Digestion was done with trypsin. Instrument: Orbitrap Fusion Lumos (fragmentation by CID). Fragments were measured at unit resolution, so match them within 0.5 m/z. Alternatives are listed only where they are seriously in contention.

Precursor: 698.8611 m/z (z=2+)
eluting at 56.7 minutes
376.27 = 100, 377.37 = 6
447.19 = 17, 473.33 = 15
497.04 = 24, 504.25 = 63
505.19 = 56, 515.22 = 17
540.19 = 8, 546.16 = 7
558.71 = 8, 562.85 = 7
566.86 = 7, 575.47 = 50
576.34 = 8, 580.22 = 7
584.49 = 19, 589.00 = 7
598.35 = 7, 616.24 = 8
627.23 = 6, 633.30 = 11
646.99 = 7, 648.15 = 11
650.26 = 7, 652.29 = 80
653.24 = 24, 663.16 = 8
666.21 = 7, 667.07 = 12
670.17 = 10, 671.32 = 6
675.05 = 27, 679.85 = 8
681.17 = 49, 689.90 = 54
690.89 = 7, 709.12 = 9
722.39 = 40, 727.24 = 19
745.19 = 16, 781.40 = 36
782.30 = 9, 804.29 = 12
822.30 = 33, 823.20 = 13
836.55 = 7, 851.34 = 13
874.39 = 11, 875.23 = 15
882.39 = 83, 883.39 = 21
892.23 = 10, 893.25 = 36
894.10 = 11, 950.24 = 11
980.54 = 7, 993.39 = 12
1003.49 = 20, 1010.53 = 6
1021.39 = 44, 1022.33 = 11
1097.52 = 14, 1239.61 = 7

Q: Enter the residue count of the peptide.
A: It has 10 residues.

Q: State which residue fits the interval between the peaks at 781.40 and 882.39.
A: Observed 100.99, residue mass 101.05, matched to threonine (T).

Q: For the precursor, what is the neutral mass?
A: 1395.708 Da, found by subtracting 1.00728 from the m/z and multiplying the difference by 2.

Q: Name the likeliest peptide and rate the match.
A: IDASQTEFEK[TMT6plex]
Estimated confidence: 99%

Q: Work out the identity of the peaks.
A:
* 376.27 = y1+
* 377.37 = y1+ M+1
* 515.22 = b5+
* 598.35 = b6-H2O+
* 616.24 = b6+
* 652.29 = y3+
* 653.24 = y3+ M+1
* 689.90 = precursor-H2O++
* 727.24 = b7-H2O+
* 745.19 = b7+
* 781.40 = y4+
* 782.30 = y4+ M+1
* 874.39 = b8-H2O+
* 875.23 = b8-NH3+
* 882.39 = y5+
* 883.39 = y5+ M+1
* 892.23 = b8+
* 993.39 = a9+ or y6-NH3+
* 1010.53 = y6+
* 1021.39 = b9+
* 1022.33 = b9+ M+1
* 1097.52 = y7+